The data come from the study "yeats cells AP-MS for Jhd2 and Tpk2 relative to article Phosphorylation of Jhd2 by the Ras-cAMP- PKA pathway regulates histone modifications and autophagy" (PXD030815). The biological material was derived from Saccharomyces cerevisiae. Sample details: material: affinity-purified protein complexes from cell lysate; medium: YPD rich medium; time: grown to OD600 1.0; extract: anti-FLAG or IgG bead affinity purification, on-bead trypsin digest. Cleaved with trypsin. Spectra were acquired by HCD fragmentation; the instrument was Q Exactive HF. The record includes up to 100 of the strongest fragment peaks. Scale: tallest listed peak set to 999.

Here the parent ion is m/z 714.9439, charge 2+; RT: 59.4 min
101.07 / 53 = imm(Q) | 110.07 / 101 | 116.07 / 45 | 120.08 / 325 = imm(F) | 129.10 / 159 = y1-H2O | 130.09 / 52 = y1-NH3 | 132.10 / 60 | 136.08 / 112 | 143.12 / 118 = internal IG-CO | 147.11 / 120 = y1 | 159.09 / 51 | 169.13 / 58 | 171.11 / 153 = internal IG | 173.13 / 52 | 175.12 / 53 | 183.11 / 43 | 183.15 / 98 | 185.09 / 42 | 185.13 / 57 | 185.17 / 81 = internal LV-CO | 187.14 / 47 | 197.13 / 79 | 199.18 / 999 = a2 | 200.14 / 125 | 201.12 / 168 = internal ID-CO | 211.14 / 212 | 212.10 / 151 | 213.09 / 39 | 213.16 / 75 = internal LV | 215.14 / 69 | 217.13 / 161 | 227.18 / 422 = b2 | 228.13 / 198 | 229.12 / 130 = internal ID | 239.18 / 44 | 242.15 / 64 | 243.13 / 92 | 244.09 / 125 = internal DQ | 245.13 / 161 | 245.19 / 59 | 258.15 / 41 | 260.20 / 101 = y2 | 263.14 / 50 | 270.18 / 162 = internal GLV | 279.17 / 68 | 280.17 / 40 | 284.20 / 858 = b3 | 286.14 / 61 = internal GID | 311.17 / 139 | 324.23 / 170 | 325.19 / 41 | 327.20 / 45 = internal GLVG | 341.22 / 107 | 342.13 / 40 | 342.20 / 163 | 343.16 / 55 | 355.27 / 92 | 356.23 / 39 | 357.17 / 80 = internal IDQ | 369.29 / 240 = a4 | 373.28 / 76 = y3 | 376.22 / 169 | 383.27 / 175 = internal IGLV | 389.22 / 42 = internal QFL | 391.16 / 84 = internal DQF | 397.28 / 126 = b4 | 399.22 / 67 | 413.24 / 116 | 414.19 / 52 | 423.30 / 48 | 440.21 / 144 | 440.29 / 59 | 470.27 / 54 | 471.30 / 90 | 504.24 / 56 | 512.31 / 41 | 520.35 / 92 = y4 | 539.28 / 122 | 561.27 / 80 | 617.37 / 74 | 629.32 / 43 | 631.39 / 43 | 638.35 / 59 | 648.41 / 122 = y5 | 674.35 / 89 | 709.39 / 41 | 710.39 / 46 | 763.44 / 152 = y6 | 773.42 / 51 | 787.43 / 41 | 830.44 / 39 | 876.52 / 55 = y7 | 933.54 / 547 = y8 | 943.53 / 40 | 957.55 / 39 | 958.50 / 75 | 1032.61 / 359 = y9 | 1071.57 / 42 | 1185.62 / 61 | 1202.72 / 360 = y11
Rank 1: IIGLVGIDQFLLK (confidence 99%)
Calculated mass: 1427.8752 Da
Share of listed intensity explained: 56%
Bonds covered: 11 of 12
Protein: Elongation factor 2 (EFT1, P32324)
Position in protein: 453-465